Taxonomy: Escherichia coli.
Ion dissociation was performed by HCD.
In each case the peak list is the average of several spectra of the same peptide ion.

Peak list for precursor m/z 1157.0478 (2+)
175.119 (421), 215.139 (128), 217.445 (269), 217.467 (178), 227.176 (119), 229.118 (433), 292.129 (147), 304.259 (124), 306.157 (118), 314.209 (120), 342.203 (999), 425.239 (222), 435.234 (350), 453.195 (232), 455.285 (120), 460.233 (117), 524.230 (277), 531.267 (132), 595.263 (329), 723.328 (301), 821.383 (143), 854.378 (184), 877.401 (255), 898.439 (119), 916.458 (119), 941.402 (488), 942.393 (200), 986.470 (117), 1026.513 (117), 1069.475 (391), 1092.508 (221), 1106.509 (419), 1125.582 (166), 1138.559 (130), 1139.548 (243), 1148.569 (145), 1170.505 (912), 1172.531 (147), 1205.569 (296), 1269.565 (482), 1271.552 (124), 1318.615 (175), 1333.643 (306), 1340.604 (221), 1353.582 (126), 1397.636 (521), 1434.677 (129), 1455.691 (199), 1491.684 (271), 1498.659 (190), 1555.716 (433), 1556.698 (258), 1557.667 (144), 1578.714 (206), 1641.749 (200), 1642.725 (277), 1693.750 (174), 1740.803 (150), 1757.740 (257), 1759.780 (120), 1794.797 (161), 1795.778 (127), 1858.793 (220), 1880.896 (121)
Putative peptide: IDLLTDSGTGAVTQSMQAAM(ox)MR
Posterior probability: 90%
Close rivals: IDLLTDSGTGAVTQSMQAAMM(ox)R (confidence 10%)
PTMs: oxidation on M20
Explained intensity: 76%
Bonds covered: 20 of 21
Protein match: Tryptophanase (tnaA, P0A853)
Location: 48-69
Protein's organism: Escherichia coli
Residues whose order the peaks leave open: I1-D2
Ion assignments, taking the likeliest candidate:
175.119 421 y_1
215.139 128 internal-LT
217.445 269 ?
217.467 178 ?
227.176 119 internal-LL
229.118 433 b_2
292.129 147 ?
304.259 124 ?
306.157 118 y_2
314.209 120 a_3
342.203 999 b_3
425.239 222 ?
435.234 350 ?
453.195 232 y_3
455.285 120 b_4
460.233 117 y_4-CH4SO
524.230 277 y_4
531.267 132 y_5-CH4SO
595.263 329 y_5
723.328 301 y_6
821.383 143 ?
854.378 184 y_7
877.401 255 y_8-CH4SO
898.439 119 b_9-H2O
916.458 119 b_9
941.402 488 y_8
942.393 200 y_8 isotope
986.470 117 y_19++
1026.513 117 b_11-H2O
1069.475 391 y_9
1092.508 221 ?
1106.509 419 y_10-CH4SO
1125.582 166 b_12-H2O
1138.559 130 ?
1139.548 243 ?
1148.569 145 ?
1170.505 912 y_10
1172.531 147 ?
1205.569 296 y_11-CH4SO
1269.565 482 y_11
1271.552 124 ?
1318.615 175 ?
1333.643 306 y_13-CH4SO
1340.604 221 y_12
1353.582 126 ?
1397.636 521 y_13
1434.677 129 y_14-CH4SO
1455.691 199 ?
1491.684 271 y_15-CH4SO
1498.659 190 y_14
1555.716 433 y_15
1556.698 258 y_15 isotope
1557.667 144 ?
1578.714 206 y_16-CH4SO
1641.749 200 ?
1642.725 277 y_16
1693.750 174 y_17-CH4SO
1740.803 150 ?
1757.740 257 y_17
1759.780 120 ?
1794.797 161 y_18-CH4SO
1795.778 127 y_18-CH4SO isotope
1858.793 220 y_18
1880.896 121 ?